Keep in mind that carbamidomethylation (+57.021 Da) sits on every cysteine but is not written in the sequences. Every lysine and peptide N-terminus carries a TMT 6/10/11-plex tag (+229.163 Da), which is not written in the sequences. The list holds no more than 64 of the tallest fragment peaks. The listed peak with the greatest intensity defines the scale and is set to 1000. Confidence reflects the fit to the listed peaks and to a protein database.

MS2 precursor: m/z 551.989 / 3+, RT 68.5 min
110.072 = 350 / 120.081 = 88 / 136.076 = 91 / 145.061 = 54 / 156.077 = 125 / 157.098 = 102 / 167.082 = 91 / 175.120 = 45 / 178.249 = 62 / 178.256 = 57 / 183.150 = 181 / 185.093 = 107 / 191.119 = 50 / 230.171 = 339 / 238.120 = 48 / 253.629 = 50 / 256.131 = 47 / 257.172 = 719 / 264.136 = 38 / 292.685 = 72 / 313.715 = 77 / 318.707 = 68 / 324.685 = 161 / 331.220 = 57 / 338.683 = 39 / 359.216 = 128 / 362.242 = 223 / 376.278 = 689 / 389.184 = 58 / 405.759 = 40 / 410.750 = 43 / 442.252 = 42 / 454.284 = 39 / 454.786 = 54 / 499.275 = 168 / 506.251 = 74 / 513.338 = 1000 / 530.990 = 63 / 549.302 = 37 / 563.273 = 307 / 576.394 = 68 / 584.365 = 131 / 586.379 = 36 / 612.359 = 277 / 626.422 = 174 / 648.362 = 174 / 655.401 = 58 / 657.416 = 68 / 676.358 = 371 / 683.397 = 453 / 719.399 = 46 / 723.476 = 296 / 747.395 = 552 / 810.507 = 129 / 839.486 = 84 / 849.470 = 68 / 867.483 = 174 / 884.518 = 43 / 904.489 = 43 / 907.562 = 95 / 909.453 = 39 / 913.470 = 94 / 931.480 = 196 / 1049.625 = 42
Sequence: EM[Oxidation]GIAPSPIHK (99%)
Elemental formula: C68[13C]8H126N16[15N]2O20S
Calculated mass: 1652.9326 Da
Intensity explained: 78%
Cleavages seen: 10 of 10
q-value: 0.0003
Precursor neutral mass: 1652.945 Da
Peptide ends: one end was not made by the enzyme
Matched peaks:
y1	376.278
y2	513.338
y2(2+)	257.172
y3	626.422
y3(2+)	313.715
y4	723.476
y4(2+)	362.242
y5	810.507
y5(2+)	405.759
y6	907.562
y6(2+)	454.284
b1	359.216
b2	506.251
b3	563.273
b4	676.358
b5	747.395
b7	931.480
b2-64	442.252
b3-64	499.275
b4-64	612.359
b5-64	683.397
b7-64	867.483
b7-18	913.470
a1	331.220
a4	648.362
a5	719.399
int. PS-28	157.098
int. PS-18	167.082
int. PS	185.093
int. APS-18	238.120
int. APS	256.131
imm. H	110.072
tag ion	230.171

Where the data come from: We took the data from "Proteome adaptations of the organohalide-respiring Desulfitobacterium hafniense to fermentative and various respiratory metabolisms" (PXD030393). Sample source (organism): Desulfitobacterium hafniense DCB-2. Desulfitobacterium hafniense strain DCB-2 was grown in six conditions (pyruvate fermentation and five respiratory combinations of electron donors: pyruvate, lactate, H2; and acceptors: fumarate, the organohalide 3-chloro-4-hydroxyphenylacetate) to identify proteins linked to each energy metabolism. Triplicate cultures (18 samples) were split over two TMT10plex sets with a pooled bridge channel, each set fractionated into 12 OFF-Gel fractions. Sample conditions: strain: DCB-2; material: cells; extract: OFF-Gel peptide fraction; fraction: 10. Enzymatic digestion was performed using trypsin. For these measurements the instrument was Orbitrap Fusion Lumos and fragmentation was done by HCD.